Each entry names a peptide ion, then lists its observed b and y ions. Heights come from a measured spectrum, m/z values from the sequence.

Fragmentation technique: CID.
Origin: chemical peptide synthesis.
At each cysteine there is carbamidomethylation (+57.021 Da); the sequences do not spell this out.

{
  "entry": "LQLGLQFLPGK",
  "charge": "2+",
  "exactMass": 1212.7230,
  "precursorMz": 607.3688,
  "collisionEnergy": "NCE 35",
  "productMz": [204.1343, 242.1499, 301.1870, 355.2340, 412.2554, 414.2711, 486.7975, 525.3395, 550.8268, 561.3395, 653.3981, 689.3981, 800.4665, 802.4822, 859.5036, 913.5505, 972.5877, 1010.6033, 1067.6248, 1100.6462],
  "relInt": [4, 35, 92, 14, 3, 15, 5, 8, 4, 12, 7, 18, 14, 9, 46, 93, 100, 3, 3, 1],
  "ion": ["y2+", "b2+", "y3+", "b3+", "b4+", "y4+", "y9++", "b5+", "y10++", "y5+", "b6+", "y6+", "b7+", "y7+", "y8+", "b8+", "y9+", "b9+", "b10+", "y10+"]
}

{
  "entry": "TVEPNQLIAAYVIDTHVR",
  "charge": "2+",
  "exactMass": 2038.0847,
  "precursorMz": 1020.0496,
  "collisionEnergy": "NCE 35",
  "productMz": [330.1660, 411.2463, 427.2187, 512.2939, 537.2905, 541.2617, 627.3209, 629.3511, 669.3203, 740.4050, 782.4043, 806.9439, 839.4734, 855.4703, 883.4596, 895.4883, 919.9916, 932.9938, 966.5255, 969.5258, 1002.5367, 1037.5626, 1073.5739, 1144.6110, 1200.6259, 1257.6949, 1299.6943, 1370.7791, 1412.7784, 1498.8376, 1527.8053, 1612.8806, 1628.8530, 1709.9333, 1765.9119, 1838.9760, 1864.9803],
  "relInt": [1, 3, 1, 13, 1, 1, 13, 1, 2, 17, 4, 1, 20, 100, 1, 8, 26, 1, 5, 1, 43, 2, 21, 46, 3, 25, 3, 9, 2, 2, 2, 1, 1, 4, 1, 1, 2],
  "ion": ["b3+", "y3+", "b4+", "y4+", "y9++", "b5+", "y5+", "y11++", "b6+", "y6+", "b7+", "y14++", "y7+", "y15++", "b16++", "b8+", "y16++", "b17++", "b9+", "y17++", "y8+", "b10+", "y9+", "y10+", "b11+", "y11+", "b12+", "y12+", "b13+", "y13+", "b14+", "y14+", "b15+", "y15+", "b16+", "y16+", "b17+"]
}

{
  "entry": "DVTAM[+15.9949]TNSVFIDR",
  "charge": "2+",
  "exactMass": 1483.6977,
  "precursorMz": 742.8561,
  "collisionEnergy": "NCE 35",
  "productMz": [215.1026, 290.1459, 316.1503, 387.1874, 403.2299, 476.2484, 534.2228, 549.7661, 550.2984, 585.2846, 635.8085, 649.3668, 685.3427, 736.3988, 749.3134, 836.3455, 850.4418, 935.4139, 951.4894, 1082.4823, 1098.5248, 1169.5619, 1195.5664, 1270.6096, 1310.5933],
  "relInt": [1, 15, 4, 6, 17, 1, 8, 4, 65, 11, 100, 15, 19, 12, 1, 6, 14, 19, 26, 10, 32, 15, 13, 4, 2],
  "ion": ["b2+", "y2+", "b3+", "b4+", "y3+", "y8++", "b5+", "y9++", "y4+", "y10++", "y11++", "y5+", "y12++", "y6+", "b7+", "b8+", "y7+", "b9+", "y8+", "b10+", "y9+", "y10+", "b11+", "y11+", "b12+"]
}

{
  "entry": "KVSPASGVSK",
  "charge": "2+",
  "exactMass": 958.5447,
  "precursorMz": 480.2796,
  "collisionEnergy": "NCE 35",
  "productMz": [147.1128, 228.1707, 234.1448, 239.1370, 242.1499, 285.6659, 314.1767, 315.2027, 323.1819, 333.2133, 363.7109, 366.6980, 390.2347, 407.2269, 412.2554, 416.2322, 548.3038, 570.3246, 627.3461, 645.3566, 726.4145, 732.3887, 813.4465, 831.4570],
  "relInt": [4, 12, 8, 1, 1, 4, 3, 9, 6, 3, 2, 3, 6, 4, 6, 7, 6, 4, 9, 33, 8, 100, 8, 52],
  "ion": ["y1+", "b2+", "y2+", "y5++", "b5++", "b6++", "b7++", "b3+", "y7++", "y3+", "b8++", "y8++", "y4+", "b9++", "b4+", "y9++", "y6+", "b6+", "b7+", "y7+", "b8+", "y8+", "b9+", "y9+"]
}

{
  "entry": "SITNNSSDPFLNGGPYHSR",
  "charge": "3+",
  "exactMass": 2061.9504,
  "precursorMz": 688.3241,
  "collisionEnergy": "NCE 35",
  "productMz": [200.1086, 201.1234, 262.1510, 302.1711, 330.1666, 387.1881, 399.2099, 416.2140, 500.7516, 530.2569, 562.2732, 574.2858, 617.2889, 622.8122, 659.3260, 704.3210, 716.3475, 723.8417, 767.3577, 773.3689, 819.3479, 824.3792, 881.4006, 887.4119, 901.4106, 916.4007, 931.9244, 944.9266, 988.4665, 1000.4959, 1063.4691, 1147.5643, 1176.5531, 1244.6171, 1290.5961, 1347.6176],
  "relInt": [1, 3, 3, 5, 4, 7, 5, 6, 8, 17, 7, 12, 19, 31, 44, 3, 6, 29, 69, 10, 11, 62, 66, 11, 11, 5, 100, 5, 12, 1, 4, 3, 3, 3, 1, 1],
  "ion": ["y3++", "b2+", "y2+", "b3+", "y5++", "y7++", "y3+", "b4+", "y9++", "b5+", "y4+", "y10++", "b6+", "y11++", "y5+", "b7+", "y6+", "y13++", "y14++", "y7+", "b8+", "y15++", "y16++", "y8+", "b17++", "b9+", "y17++", "b18++", "y18++", "y9+", "b10+", "y10+", "b11+", "y11+", "b12+", "b13+"]
}

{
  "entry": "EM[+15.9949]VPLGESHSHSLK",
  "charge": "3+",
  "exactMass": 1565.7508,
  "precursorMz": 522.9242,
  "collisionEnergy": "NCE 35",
  "productMz": [147.1128, 174.1181, 260.1969, 277.0853, 286.1635, 347.2289, 354.6930, 376.1537, 398.2090, 462.7303, 473.2065, 484.2878, 491.2411, 498.7264, 542.2424, 547.7831, 571.3198, 586.2905, 596.3094, 610.7719, 643.3120, 645.8437, 654.2879, 708.3787, 710.8299, 719.3614, 772.3546, 795.4108, 859.3866, 924.4534, 981.4749, 1094.5588, 1290.6801],
  "relInt": [1, 1, 1, 1, 1, 1, 1, 1, 5, 1, 1, 1, 7, 1, 1, 3, 1, 1, 100, 1, 1, 14, 1, 1, 1, 1, 1, 1, 1, 1, 1, 1, 1],
  "ion": ["y1+", "y3++", "y2+", "b2+", "y5++", "y3+", "y6++", "b3+", "y7++", "y8++", "b4+", "y4+", "y9++", "b9++", "b10++", "y10++", "y5+", "b5+", "y11++", "b11++", "b6+", "y12++", "b12++", "y6+", "b13++", "y13++", "b7+", "y7+", "b8+", "y8+", "y9+", "y10+", "y12+"]
}

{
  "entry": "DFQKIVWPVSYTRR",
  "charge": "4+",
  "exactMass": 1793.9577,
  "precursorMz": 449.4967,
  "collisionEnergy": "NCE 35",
  "productMz": [144.7608, 166.1137, 175.1190, 199.1152, 228.1259, 260.1317, 261.1487, 263.1026, 293.4996, 298.1692, 341.6852, 355.5261, 366.2080, 388.5489, 391.1612, 391.2194, 426.2435, 432.2677, 439.7458, 459.2476, 468.9419, 507.7740, 511.6281, 519.2562, 532.7855, 540.9559, 557.3082, 560.6509, 582.3196, 595.3311, 600.8242, 632.3402, 638.8617, 682.3559, 682.3631, 731.4086, 781.4315, 840.4727, 917.4880],
  "relInt": [1, 1, 9, 3, 2, 1, 1, 6, 16, 12, 4, 10, 6, 4, 9, 9, 6, 17, 100, 33, 5, 3, 31, 3, 38, 4, 4, 7, 8, 2, 2, 7, 2, 1, 1, 11, 1, 1, 1],
  "ion": ["y3+++", "y2++", "y1+", "y4+++", "y5+++", "b4++", "y6+++", "b2+", "y7+++", "y4++", "y5++", "y8+++", "b6++", "y9+++", "b3+", "y6++", "y10+++", "y3+", "y7++", "b7++", "y11+++", "b8++", "y12+++", "b4+", "y8++", "b13+++", "b9++", "y13+++", "y9++", "y4+", "b10++", "b5+", "y10++", "b11++", "y5+", "b6+", "y6+", "y13++", "b7+"]
}

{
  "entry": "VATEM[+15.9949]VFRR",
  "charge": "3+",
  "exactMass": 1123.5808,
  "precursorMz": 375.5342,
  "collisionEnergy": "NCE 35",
  "productMz": [166.1137, 171.1128, 175.1190, 239.6479, 272.1605, 289.1821, 331.2201, 362.6998, 401.2031, 427.2211, 475.7419, 477.7449, 478.2885, 513.2635, 548.2385, 577.3569, 647.3069, 724.3923, 853.4349],
  "relInt": [1, 11, 17, 1, 4, 1, 4, 9, 1, 11, 4, 100, 47, 45, 1, 1, 3, 1, 1],
  "ion": ["y2++", "b2+", "y1+", "y3++", "b3+", "y4++", "y2+", "y5++", "b4+", "y6++", "b8++", "y7++", "y3+", "y8++", "b5+", "y4+", "b6+", "y5+", "y6+"]
}

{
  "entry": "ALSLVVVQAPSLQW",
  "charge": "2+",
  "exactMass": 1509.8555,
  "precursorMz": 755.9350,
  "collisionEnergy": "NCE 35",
  "productMz": [272.1605, 333.1557, 385.2445, 446.2398, 484.3130, 533.2719, 583.3813, 630.3246, 682.4498, 701.3617, 810.5084, 829.4203, 881.5455, 928.4887, 978.5983, 1027.5571, 1065.6302, 1126.6255, 1178.7144, 1239.7096, 1306.7729, 1326.7416],
  "relInt": [1, 6, 2, 1, 20, 1, 53, 59, 40, 66, 37, 63, 42, 100, 1, 33, 2, 4, 13, 1, 21, 1],
  "ion": ["b3+", "y2+", "b4+", "y3+", "b5+", "y4+", "b6+", "y5+", "b7+", "y6+", "b8+", "y7+", "b9+", "y8+", "b10+", "y9+", "b11+", "y10+", "b12+", "y11+", "b13+", "y12+"]
}

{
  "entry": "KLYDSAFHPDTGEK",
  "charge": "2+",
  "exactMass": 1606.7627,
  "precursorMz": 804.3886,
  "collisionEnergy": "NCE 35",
  "productMz": [242.1863, 276.1554, 333.1768, 392.1852, 405.2496, 413.2107, 434.2245, 501.2380, 520.2766, 544.7540, 549.2515, 587.7800, 602.2675, 607.3086, 638.3038, 646.3043, 666.8146, 678.3457, 683.7991, 731.3359, 740.3412, 783.3632, 825.4141, 930.4316, 962.4730, 1001.4687, 1059.5258, 1088.5007, 1174.5527, 1203.5277, 1275.6005, 1332.6219, 1366.5909, 1461.6644, 1479.6750],
  "relInt": [1, 1, 2, 2, 4, 1, 44, 2, 33, 3, 6, 6, 3, 3, 2, 100, 1, 10, 32, 34, 64, 38, 18, 28, 92, 14, 2, 55, 46, 15, 5, 2, 18, 6, 8],
  "ion": ["b2+", "y2+", "y3+", "y7++", "b3+", "b7++", "y4+", "y9++", "b4+", "y10++", "y5+", "b10++", "y11++", "b5+", "b11++", "y6+", "b12++", "b6+", "y12++", "b13++", "y13++", "y7+", "b7+", "y8+", "b8+", "y9+", "b9+", "y10+", "b10+", "y11+", "b11+", "b12+", "y12+", "b13+", "y13+"]
}

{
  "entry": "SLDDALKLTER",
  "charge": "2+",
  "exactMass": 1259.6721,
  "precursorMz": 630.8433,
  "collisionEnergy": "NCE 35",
  "productMz": [201.1234, 304.1616, 316.1503, 323.6978, 372.2003, 380.2398, 405.2092, 415.7584, 431.1772, 473.2718, 479.2662, 502.2144, 518.2933, 530.7853, 587.3273, 615.2985, 646.3882, 743.3934, 759.4723, 830.5094, 856.4775, 945.5364, 957.5251, 1060.5634, 1086.5677, 1173.6473],
  "relInt": [8, 7, 8, 4, 4, 2, 44, 19, 10, 45, 1, 17, 100, 100, 23, 17, 97, 5, 63, 43, 21, 21, 4, 48, 10, 1],
  "ion": ["b2+", "y2+", "b3+", "y5++", "b7++", "y6++", "y3+", "y7++", "b4+", "y8++", "b9++", "b5+", "y4+", "y9++", "y10++", "b6+", "y5+", "b7+", "y6+", "y7+", "b8+", "y8+", "b9+", "y9+", "b10+", "y10+"]
}

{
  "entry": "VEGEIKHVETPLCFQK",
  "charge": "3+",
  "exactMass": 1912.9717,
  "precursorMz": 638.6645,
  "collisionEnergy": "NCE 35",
  "productMz": [229.1183, 275.1714, 286.1397, 348.1809, 396.7073, 397.2138, 415.1823, 422.2398, 446.7480, 447.2311, 511.2693, 511.7524, 528.2664, 561.2866, 561.7931, 582.2704, 610.3195, 629.8161, 656.3614, 666.8615, 693.8635, 695.3545, 746.8768, 750.4056, 792.4073, 793.4203, 814.9269, 820.4111, 843.4376, 892.4887, 893.4550, 907.9589, 1021.5313, 1022.4976, 1121.5659, 1122.5790, 1258.6249, 1332.7158, 1499.8040],
  "relInt": [6, 1, 1, 1, 10, 10, 1, 2, 6, 6, 10, 10, 1, 1, 10, 4, 3, 14, 1, 1, 5, 3, 3, 11, 24, 14, 2, 2, 100, 1, 15, 19, 2, 9, 2, 4, 2, 1, 1],
  "ion": ["b2+", "y2+", "b3+", "y5++", "y6++", "b7++", "b4+", "y3+", "b8++", "y7++", "b9++", "y8++", "b5+", "y9++", "b10++", "y4+", "b11++", "y10++", "b6+", "b12++", "y11++", "y5+", "b13++", "y12++", "y6+", "b7+", "y13++", "b14++", "y14++", "b8+", "y7+", "y15++", "b9+", "y8+", "y9+", "b10+", "y10+", "b12+", "y12+"]
}

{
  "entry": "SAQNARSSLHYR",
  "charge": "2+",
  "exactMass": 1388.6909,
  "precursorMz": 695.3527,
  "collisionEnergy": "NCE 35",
  "productMz": [287.1350, 338.1823, 358.1777, 381.6983, 401.1779, 458.2358, 459.7488, 472.2150, 475.2412, 495.2674, 526.7653, 552.2889, 588.3253, 608.2969, 616.3182, 628.3162, 651.8367, 675.3573, 715.3482, 762.3893, 802.3802, 915.4643, 918.4904, 989.5275, 1052.5232, 1103.5704, 1215.5865, 1231.6290],
  "relInt": [2, 31, 1, 1, 5, 16, 4, 12, 44, 22, 92, 17, 25, 63, 28, 34, 14, 41, 9, 100, 16, 88, 2, 1, 74, 2, 88, 1],
  "ion": ["b3+", "y2+", "b7++", "y6++", "b4+", "b9++", "y7++", "b5+", "y3+", "y8++", "b10++", "y9++", "y4+", "b11++", "y10++", "b6+", "y11++", "y5+", "b7+", "y6+", "b8+", "b9+", "y7+", "y8+", "b10+", "y9+", "b11+", "y10+"]
}

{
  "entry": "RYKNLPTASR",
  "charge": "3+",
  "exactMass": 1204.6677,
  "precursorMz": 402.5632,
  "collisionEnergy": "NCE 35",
  "productMz": [160.5895, 167.0977, 175.1190, 217.6215, 224.6370, 262.1510, 266.1479, 281.6584, 320.1717, 322.6899, 333.1881, 338.2005, 379.7114, 386.7269, 434.2358, 437.2507, 448.2667, 472.7693, 516.2853, 525.2905, 531.2885, 562.3096, 644.3726, 675.3937, 758.4155, 772.4464, 886.5105, 944.5312, 1049.5739],
  "relInt": [1, 1, 1, 1, 1, 2, 78, 4, 8, 5, 15, 37, 1, 10, 31, 2, 18, 1, 1, 2, 100, 10, 3, 30, 1, 1, 1, 1, 1],
  "ion": ["b2++", "y3++", "y1+", "y4++", "b3++", "y2+", "y5++", "b4++", "b2+", "y6++", "y3+", "b5++", "y7++", "b6++", "y4+", "b7++", "b3+", "b8++", "b9++", "y9++", "y5+", "b4+", "y6+", "b5+", "y7+", "b6+", "y8+", "b8+", "y9+"]
}